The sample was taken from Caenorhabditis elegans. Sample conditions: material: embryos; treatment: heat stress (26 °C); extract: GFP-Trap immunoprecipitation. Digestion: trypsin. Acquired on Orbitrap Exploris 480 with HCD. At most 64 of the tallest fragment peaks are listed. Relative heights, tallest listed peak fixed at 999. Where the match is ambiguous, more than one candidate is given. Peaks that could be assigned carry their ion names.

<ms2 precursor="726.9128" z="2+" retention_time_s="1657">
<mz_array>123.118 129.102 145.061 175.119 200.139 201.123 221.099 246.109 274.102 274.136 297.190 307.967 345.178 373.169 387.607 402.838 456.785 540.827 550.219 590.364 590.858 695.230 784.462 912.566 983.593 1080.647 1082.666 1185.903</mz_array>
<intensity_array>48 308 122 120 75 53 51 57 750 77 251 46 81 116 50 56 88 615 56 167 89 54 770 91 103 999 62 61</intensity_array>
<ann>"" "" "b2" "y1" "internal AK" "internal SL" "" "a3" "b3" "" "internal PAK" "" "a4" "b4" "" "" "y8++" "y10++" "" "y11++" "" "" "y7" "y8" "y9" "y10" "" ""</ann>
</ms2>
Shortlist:
1. SGEVPAKPSLQAIR - 99%
Molecular formula: C63H109N19O20 | Calculated mass: 1451.8096 Da | Precursor mass error: +1.0 ppm | Matched intensity: 82% | Cleavages seen: 7 of 13 | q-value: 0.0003